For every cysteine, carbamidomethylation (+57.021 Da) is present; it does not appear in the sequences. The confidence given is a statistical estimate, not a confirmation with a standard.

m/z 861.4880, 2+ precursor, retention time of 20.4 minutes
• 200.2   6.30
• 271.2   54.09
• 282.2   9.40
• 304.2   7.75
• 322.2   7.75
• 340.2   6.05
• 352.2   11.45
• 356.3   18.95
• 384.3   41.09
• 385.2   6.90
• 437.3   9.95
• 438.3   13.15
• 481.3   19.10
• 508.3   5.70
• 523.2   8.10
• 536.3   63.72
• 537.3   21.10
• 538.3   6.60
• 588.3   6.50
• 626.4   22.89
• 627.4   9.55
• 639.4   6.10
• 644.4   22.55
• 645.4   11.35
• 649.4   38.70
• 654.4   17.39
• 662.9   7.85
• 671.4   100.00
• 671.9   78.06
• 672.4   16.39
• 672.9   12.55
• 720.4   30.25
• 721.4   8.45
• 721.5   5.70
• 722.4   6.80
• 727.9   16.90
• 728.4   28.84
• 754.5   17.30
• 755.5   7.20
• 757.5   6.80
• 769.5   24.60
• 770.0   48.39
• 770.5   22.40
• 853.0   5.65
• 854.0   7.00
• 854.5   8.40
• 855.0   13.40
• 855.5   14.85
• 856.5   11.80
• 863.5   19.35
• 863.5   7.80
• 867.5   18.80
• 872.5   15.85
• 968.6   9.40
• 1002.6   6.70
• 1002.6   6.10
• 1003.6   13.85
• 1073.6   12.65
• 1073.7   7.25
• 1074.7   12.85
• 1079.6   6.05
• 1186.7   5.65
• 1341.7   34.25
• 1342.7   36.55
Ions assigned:
- 271.2: y2-NH3
- 304.2: b3-H2O
- 322.2: b3
- 384.3: y3-NH3
- 385.2: y3-NH3 isotope
- 437.3: b4
- 508.3: a5
- 536.3: b5
- 537.3: b5 isotope
- 626.4: y5
- 627.4: y5 isotope
- 649.4: b6
- 720.4: b7
- 721.4: b7 isotope
- 754.5: y6
- 755.5: y6 isotope
- 769.5: y13 2+
- 855.5: y7
- 867.5: b8
- 968.6: b9
- 1002.6: y8
- 1073.6: y9
- 1079.6: b10-NH3
- 1186.7: y10
Top hit: AIHDVLAFTQPQLLR (99%)
Chemical formula: C79H128N22O21
Calculated monoisotopic mass: 1720.9624 Da
Mass error: -0.6 ppm
Intensity explained: 39%
Cleavages seen: 9 of 14
Taxon: Saccharomyces cerevisiae
Precursor neutral mass: 1720.961 Da

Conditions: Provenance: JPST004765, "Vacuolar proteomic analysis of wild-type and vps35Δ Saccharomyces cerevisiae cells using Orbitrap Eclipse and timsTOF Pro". The sample under study is from Saccharomyces cerevisiae. The digestion used trypsin. MS2 resolution: low (0.5 m/z tolerance).